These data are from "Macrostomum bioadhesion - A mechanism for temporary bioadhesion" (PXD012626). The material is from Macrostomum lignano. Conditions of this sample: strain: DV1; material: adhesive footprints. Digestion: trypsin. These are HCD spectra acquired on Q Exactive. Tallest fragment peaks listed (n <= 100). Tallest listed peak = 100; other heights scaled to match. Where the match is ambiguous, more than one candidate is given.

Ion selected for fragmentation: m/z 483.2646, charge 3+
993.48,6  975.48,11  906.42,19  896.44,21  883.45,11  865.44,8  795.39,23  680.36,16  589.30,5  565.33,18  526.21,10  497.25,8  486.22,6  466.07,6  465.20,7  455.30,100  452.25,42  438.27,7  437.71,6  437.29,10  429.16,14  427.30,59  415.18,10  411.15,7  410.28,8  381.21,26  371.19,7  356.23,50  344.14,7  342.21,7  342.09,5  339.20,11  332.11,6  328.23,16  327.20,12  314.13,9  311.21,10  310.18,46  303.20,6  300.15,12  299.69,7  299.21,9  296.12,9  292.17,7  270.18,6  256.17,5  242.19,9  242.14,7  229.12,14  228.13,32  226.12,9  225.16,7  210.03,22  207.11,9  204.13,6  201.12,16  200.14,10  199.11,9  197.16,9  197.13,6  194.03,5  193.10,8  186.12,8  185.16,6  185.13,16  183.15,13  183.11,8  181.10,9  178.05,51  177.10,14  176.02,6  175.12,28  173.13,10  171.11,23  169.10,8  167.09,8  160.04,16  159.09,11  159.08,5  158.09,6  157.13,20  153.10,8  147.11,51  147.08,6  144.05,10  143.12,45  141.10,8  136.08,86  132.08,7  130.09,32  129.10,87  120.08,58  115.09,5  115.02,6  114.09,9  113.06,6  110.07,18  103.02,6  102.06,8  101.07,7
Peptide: KGGLVPTDDLAAYK
Chance of being right: 99%
Modified residues: none
Molecular formula: C65H106N16O21
Theoretical neutral mass: 1446.7718 Da
Mass error: +0.1 ppm
Intensity explained: 56%
Bond coverage: 11 of 13
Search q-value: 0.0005
Observed mass: 1446.772 Da
Order not shown by the fragments: K1-G2, G3-L4
Fragment ions:
mz,ion
147.11,y1
310.18,y2
381.21,y3
452.25,y4
565.33,y5
680.36,y6
795.39,y7
896.44,y8
993.48,y9
497.25,y9++
186.12,b2
356.23,b4
455.30,b5
327.20,b7++
883.45,b9
129.10,y1-H2O
130.09,y1-NH3
292.17,y2-H2O
147.08,y2-NH3++
975.48,y9-H2O
169.10,b2-NH3
226.12,b3-NH3
339.20,b4-NH3
437.29,b5-H2O
438.27,b5-NH3
865.44,b9-H2O
328.23,a4
427.30,a5
228.13,internal GGL
256.17,internal LAA
270.18,internal GLV
296.12,internal PTD-H2O
300.15,internal DLA
314.13,internal PTD
332.11,internal TDD
344.14,internal DDL
371.19,internal DLAA
415.18,internal DDLA
429.16,internal PTDD
136.08,immonium Y